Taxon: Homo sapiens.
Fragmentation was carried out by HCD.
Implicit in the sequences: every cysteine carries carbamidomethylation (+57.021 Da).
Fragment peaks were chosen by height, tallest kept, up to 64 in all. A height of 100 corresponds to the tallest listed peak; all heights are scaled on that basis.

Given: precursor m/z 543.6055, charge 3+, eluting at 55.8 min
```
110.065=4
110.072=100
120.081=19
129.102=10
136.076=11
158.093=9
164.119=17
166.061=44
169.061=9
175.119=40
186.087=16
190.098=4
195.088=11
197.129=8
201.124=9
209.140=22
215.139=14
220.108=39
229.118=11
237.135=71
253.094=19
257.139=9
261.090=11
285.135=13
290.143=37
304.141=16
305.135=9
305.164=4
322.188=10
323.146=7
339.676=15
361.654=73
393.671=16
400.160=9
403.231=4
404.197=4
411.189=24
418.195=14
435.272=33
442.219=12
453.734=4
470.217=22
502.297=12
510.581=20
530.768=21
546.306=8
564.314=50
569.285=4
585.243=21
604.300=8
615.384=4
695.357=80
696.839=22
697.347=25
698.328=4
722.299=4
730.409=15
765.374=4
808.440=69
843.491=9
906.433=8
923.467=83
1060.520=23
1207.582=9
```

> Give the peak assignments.
b2-H2O++ 110.065 | immonium H 110.072 | immonium F 120.081 | y1-NH3+ 158.093 | y1+ 175.119 | internal GQ 186.087 | internal HG 195.088 | internal DL-CO 201.124 | a2+ 209.140 | internal DL 229.118 | b2+ 237.135 | internal HD 253.094 | internal FH-CO 257.139 | internal ME 261.090 | internal FH 285.135 | y2-NH3+ 305.164 | y2+ 322.188 | internal HGQ 323.146 | internal FHD 400.160 | b7++ 411.189 | y3+ 435.272 | internal HGQF 470.217 | y12+++ 510.581 | y8++ 530.768 | y4-H2O+ 546.306 | y4+ 564.314 | b5+ 569.285 | y9++ 604.300 | y5+ 695.357 | y11++ 696.839 | y11++ isotope 697.347 | y12++ 765.374 | y6+ 808.440 | y7-NH3+ 906.433 | y7+ 923.467 | y8+ 1060.520 | y9+ 1207.582

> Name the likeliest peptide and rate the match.
VHGQFHDLMELFR
Confidence in the match: 99%
Other candidates: none found